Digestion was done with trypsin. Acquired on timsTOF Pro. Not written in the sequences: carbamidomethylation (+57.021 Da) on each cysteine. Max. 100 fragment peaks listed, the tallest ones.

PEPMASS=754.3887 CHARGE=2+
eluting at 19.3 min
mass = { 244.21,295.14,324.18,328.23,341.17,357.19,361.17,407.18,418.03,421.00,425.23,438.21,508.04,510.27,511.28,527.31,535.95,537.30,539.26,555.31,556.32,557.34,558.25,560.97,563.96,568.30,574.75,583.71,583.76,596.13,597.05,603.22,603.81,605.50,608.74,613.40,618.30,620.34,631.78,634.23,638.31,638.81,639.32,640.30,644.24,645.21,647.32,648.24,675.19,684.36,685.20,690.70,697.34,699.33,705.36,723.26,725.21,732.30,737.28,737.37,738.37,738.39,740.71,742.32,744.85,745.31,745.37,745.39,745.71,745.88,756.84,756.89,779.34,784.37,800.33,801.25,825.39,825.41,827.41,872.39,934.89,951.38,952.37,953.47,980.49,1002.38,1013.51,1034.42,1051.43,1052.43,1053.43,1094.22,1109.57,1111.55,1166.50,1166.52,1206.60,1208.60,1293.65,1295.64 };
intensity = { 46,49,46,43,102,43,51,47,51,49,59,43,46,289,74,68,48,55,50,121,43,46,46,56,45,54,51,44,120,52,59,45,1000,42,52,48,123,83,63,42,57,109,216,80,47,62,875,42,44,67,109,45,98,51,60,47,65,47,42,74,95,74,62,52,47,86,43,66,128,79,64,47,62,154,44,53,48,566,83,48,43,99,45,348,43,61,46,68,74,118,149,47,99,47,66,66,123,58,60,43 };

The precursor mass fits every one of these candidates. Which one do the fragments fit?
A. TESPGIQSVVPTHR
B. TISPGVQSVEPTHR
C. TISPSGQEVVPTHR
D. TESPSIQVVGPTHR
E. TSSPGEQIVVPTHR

Option B. Matching the b and y ions to the spectrum gives 1 for A, 11 for B, 6 for C, 1 for D and 1 for E.

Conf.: near certain
Assignments: 603.81 -> y11^2; 647.32 -> y12^2; 825.41 -> y7; 953.47 -> y8; 510.27 -> y4; 639.32 -> y5; 1206.60 -> y11; 555.31 -> b6; 638.81 -> y12-NH3^2; 1109.57 -> y10; 745.88 -> p-NH3^2; 738.39 -> y6; 527.31 -> a6; 745.39 -> p-H2O^2; 1293.65 -> y12; 638.31 -> y12-H2O^2; 537.30 -> b6-H2O; 295.14 -> y2-NH3; 980.49 -> b10-H2O